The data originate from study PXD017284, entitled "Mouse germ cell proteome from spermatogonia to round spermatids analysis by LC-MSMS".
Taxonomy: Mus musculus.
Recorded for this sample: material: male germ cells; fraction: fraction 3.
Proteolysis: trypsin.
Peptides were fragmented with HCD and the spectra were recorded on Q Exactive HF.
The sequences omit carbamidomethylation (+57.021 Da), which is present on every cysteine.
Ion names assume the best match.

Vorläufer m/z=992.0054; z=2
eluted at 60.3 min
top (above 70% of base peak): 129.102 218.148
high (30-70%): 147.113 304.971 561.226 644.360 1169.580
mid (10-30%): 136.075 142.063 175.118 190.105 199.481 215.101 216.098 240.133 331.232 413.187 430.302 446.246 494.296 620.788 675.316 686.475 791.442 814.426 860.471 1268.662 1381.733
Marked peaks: 147.113 -> y1+ +K | 218.148 -> y2+ +A | 331.232 -> y3+ +I | 494.296 -> y4+ +Y | 1169.580 -> y10+ | 1268.662 -> y11+ +V | 1381.733 -> y12+ +L | 814.426 -> b7+ | 129.102 -> y1-H2O+ | 240.133 -> b2-H2O+ | 216.098 -> int. NT | 136.075 -> immonium Y
Peptide call: KEENTLVQNYAAQYIAK
Confidence in the match: 90%
Mods: none | Molecular formula: C88H139N23O29 | Monoisotopic mass: 1982.0109 Da | Share of listed intensity explained: 56% | Bonds covered: 7 of 16 | Protein: B-TFIID TATA-box binding protein associated factor 1 (Btaf1, E9QAE3) | Taxon: Mus musculus | Residues the ladder does not order: K1-T5, Q8-Q13